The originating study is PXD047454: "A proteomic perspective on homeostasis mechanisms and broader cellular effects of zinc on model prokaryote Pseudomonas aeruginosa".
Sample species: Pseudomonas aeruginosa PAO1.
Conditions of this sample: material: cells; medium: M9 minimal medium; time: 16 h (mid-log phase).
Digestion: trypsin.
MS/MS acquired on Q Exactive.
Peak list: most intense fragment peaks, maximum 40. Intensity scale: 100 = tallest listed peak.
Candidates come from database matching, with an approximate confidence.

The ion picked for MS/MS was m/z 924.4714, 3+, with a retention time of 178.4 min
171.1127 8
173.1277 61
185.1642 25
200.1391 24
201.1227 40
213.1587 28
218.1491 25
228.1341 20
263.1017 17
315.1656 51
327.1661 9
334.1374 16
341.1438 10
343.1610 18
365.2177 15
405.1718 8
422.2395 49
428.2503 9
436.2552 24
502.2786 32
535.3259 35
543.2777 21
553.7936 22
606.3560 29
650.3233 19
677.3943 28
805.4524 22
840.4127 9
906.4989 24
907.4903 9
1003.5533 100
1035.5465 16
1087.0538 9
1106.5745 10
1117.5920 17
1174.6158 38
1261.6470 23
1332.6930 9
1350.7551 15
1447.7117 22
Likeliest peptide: TVNLDGPPLQAAFDASGNPTQAALGFAK (almost certain)
PTMs: none | Formula: C123H191N33O40 | Calculated mass: 2770.3926 Da | Error: -0.1 ppm | Cleavages seen: 21 of 27 | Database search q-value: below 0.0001 | Taxon: Pseudomonas aeruginosa | Neutral mass: 2770.392 Da | Order not fixed by the main ion series: T1-V2, G6-L9, A12-F13, A27-K28
Annotated peaks: 1003.5533: y10 | 173.1277: a2 | 315.1656: b3 | 422.2395: y4 | 201.1227: b2 | 1174.6158: y12 | 535.3259: y5 | 502.2786: y10 2+ | 606.3560: y6 | 677.3943: y7 | 218.1491: y2 | 906.4989: y9 | 200.1391: y2-H2O | 436.2552: int. PPLQ | 1261.6470: y13 | 1447.7117: y15 | 805.4524: y8 | 543.2777: b5 | 228.1341: int. NL | 343.1610: int. NLD | 1117.5920: y11 | 263.1017: int. FD | 1035.5465: b10 | 334.1374: int. AFD | 365.2177: y3 | 1106.5745: b11 | 327.1661: int. PTQ | 1332.6930: y14 | 907.4903: b9 | 428.2503: b4 | 171.1127: int. LG